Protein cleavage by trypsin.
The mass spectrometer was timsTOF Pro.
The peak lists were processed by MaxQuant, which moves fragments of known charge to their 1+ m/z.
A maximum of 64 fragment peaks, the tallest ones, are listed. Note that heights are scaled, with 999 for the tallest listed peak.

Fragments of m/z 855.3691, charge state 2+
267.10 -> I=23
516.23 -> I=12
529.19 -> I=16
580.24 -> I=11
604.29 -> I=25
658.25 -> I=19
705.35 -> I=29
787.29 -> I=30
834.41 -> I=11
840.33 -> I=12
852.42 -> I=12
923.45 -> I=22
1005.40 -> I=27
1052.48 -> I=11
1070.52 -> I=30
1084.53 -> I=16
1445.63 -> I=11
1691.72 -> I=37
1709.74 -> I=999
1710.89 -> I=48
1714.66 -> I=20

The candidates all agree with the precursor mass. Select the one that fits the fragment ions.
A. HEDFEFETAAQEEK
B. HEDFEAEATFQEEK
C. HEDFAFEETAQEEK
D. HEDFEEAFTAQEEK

Best fit: D

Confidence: firm, 99%
What each peak is:
b2 267.10
y4-NH3 516.23
b4 529.19
b10-H2O^2 580.24
y5 604.29
b5 658.25
y6 705.35
b6 787.29
y7-H2O 834.41
b7-H2O 840.33
y7 852.42
y8 923.45
b8 1005.40
y9 1052.48
parent 1709.74